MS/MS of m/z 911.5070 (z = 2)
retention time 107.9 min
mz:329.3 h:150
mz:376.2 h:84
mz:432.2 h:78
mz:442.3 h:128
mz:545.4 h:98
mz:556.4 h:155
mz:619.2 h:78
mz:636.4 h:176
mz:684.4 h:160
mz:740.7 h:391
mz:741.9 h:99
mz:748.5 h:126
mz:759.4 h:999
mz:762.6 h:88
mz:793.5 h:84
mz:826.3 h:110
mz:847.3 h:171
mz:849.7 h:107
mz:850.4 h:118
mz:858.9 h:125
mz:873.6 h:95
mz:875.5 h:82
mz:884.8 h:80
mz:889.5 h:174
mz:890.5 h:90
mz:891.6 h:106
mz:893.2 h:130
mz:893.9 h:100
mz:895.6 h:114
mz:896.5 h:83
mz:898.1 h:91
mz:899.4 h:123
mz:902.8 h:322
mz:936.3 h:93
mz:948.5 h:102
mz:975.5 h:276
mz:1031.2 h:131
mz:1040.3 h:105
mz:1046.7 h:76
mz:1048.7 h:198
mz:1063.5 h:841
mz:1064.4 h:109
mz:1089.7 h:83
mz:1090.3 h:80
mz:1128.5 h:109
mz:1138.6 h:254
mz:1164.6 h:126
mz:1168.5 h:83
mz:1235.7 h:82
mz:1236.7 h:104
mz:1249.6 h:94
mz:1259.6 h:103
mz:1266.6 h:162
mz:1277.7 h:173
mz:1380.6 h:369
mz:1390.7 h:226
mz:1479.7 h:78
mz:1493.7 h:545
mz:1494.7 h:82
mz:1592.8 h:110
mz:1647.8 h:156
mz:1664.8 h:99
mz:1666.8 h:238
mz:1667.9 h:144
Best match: [+229.1629]-VLNQYTDTIIQER
Conf.: highly likely
Other candidates: none in contention
Mods: a TMT 6/10/11-plex tag on the N-terminus
Chemical formula: C77[13C]4H133N20[15N]O26
Calculated mass: 1820.9835 Da
Error: +8.7 ppm
Backbone bonds with an ion: 11 of 12
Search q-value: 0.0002
Source protein: Cytochrome P450 4X1 (CYP4X1, Q8N118)
Location: 253-265
Protein's organism: Homo sapiens
Observed mass: 1820.999 Da
Peaks accounted for:
mz:329.3 h:150 assignment:b1
mz:376.2 h:84 assignment:?
mz:432.2 h:78 assignment:y3
mz:442.3 h:128 assignment:b2
mz:545.4 h:98 assignment:y4
mz:556.4 h:155 assignment:b3
mz:619.2 h:78 assignment:?
mz:636.4 h:176 assignment:?
mz:684.4 h:160 assignment:b4
mz:740.7 h:391 assignment:?
mz:741.9 h:99 assignment:?
mz:748.5 h:126 assignment:?
mz:759.4 h:999 assignment:y6
mz:762.6 h:88 assignment:?
mz:793.5 h:84 assignment:?
mz:826.3 h:110 assignment:?
mz:847.3 h:171 assignment:b5
mz:849.7 h:107 assignment:?
mz:850.4 h:118 assignment:?
mz:858.9 h:125 assignment:?
mz:873.6 h:95 assignment:?
mz:875.5 h:82 assignment:?
mz:884.8 h:80 assignment:?
mz:889.5 h:174 assignment:?
mz:890.5 h:90 assignment:?
mz:891.6 h:106 assignment:?
mz:893.2 h:130 assignment:?
mz:893.9 h:100 assignment:?
mz:895.6 h:114 assignment:?
mz:896.5 h:83 assignment:?
mz:898.1 h:91 assignment:?
mz:899.4 h:123 assignment:?
mz:902.8 h:322 assignment:parent-H2O^2
mz:936.3 h:93 assignment:?
mz:948.5 h:102 assignment:b6
mz:975.5 h:276 assignment:y8
mz:1031.2 h:131 assignment:?
mz:1040.3 h:105 assignment:?
mz:1046.7 h:76 assignment:?
mz:1048.7 h:198 assignment:?
mz:1063.5 h:841 assignment:b7
mz:1064.4 h:109 assignment:b7 isotope
mz:1089.7 h:83 assignment:?
mz:1090.3 h:80 assignment:?
mz:1128.5 h:109 assignment:?
mz:1138.6 h:254 assignment:y9
mz:1164.6 h:126 assignment:b8
mz:1168.5 h:83 assignment:?
mz:1235.7 h:82 assignment:?
mz:1236.7 h:104 assignment:?
mz:1249.6 h:94 assignment:y10-NH3
mz:1259.6 h:103 assignment:b9-H2O
mz:1266.6 h:162 assignment:y10
mz:1277.7 h:173 assignment:b9
mz:1380.6 h:369 assignment:y11
mz:1390.7 h:226 assignment:b10
mz:1479.7 h:78 assignment:?
mz:1493.7 h:545 assignment:y12
mz:1494.7 h:82 assignment:y12 isotope
mz:1592.8 h:110 assignment:?
mz:1647.8 h:156 assignment:b12
mz:1664.8 h:99 assignment:?
mz:1666.8 h:238 assignment:?
mz:1667.9 h:144 assignment:?

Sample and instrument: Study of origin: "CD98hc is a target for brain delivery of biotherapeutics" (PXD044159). The origin of the sample is Homo sapiens. Proteolysis: trypsin. Instrument and fragmentation method: Orbitrap Fusion, CID. Fragment masses are of low resolution, good to about 0.5 m/z.